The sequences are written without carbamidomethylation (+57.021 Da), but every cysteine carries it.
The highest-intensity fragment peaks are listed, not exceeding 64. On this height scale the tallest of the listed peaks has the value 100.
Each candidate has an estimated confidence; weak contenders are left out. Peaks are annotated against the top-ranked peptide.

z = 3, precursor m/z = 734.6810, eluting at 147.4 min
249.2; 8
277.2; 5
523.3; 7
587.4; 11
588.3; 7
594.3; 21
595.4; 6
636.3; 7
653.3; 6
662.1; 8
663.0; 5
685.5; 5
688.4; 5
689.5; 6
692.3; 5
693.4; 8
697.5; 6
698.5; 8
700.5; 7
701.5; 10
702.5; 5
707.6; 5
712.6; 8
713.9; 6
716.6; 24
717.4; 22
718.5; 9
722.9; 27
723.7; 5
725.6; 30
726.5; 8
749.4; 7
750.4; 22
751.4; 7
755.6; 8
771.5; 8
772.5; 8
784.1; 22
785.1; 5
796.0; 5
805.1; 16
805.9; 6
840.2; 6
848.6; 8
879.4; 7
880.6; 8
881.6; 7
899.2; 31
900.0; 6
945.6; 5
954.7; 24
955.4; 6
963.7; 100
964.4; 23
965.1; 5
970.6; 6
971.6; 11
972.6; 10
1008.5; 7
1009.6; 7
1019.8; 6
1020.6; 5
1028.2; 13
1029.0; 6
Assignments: 594.3 -> y(5), 693.4 -> y(6), 750.4 -> y(7), 879.4 -> y(8), 1008.5 -> y(9), 784.1 -> y(14)++, 848.6 -> y(15)++, 899.2 -> y(16)++, 963.7 -> y(17)++, 277.2 -> b(2), 636.3 -> b(5), 749.4 -> b(6), 755.6 -> b(13)++, 805.1 -> b(14)++, 954.7 -> y(17)-H2O++, 249.2 -> a(2), 595.4 -> y(5) M+1, 751.4 -> y(7) M+1
First choice: YLETEIKGEMEEGVANFDK 99%
Chemical formula: C96H148N22O35S
Calculated monoisotopic mass: 2201.0198 Da
Explained intensity: 44%
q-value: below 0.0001
From protein: Complement component 1 Q subcomponent-binding protein, mitochondrial (A0A8W8KW40)
Organism: Magallana gigas
Precursor neutral mass: 2201.021 Da
Residues the ladder does not order: Y1-L2, K7-M10, A15-K19

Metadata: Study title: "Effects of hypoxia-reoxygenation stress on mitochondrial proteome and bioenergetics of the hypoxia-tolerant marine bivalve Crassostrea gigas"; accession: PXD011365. The material is from Magallana gigas. Sample details: material: gill mitochondria; extract: phosphoprotein-enriched mitochondrial proteins. The protease used was trypsin. MS/MS fragmentation: CID. The fragment scans are low resolution (about ±0.5 m/z).